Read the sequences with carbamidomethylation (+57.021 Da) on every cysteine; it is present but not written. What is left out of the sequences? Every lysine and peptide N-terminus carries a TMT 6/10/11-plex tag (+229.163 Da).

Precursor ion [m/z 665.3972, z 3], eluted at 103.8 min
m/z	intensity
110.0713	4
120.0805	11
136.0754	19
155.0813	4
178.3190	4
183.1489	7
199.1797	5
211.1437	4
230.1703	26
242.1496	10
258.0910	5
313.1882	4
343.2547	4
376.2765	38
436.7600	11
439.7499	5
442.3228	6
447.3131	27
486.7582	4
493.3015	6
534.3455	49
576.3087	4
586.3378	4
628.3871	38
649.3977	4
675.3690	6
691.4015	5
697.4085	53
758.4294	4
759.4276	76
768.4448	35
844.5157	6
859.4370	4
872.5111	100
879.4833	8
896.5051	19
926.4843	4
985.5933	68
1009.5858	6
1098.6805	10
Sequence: LVADMLLIQAYSAK (confidence 0.99)
Modified residues: only the fixed ones
Precursor error: +0.5 ppm
Share of listed intensity explained: 86%
Bonds covered: 12 of 13
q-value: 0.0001
Protein match: Nesprin-2 (SYNE2, Q8WXH0)
Taxon: Homo sapiens
Neutral mass: 1993.170 Da
Residues the ladder does not order: A3-D4
Ions assigned: 872.51 [b6], 759.43 [b5], 985.59 [b7], 697.41 [y4], 534.35 [y3], 628.39 [b4], 376.28 [y1], 768.44 [y5], 447.31 [y2], 230.17 [whole tag], 896.51 [y6], 136.08 [immonium Y], 242.15 [IQ internal], 1098.68 [b8], 879.48 [y6-17], 844.52 [a6], 442.32 [b2], 1009.59 [y7], 439.75 [y6-18^2], 343.25 [b1], 313.19 [IQA internal]

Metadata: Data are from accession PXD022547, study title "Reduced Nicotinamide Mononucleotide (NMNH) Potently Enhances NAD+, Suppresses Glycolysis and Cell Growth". Organism: Homo sapiens. The sample: material: cultured cells. Enzyme: trypsin. Acquisition details: instrument Orbitrap Fusion Lumos, fragmentation HCD.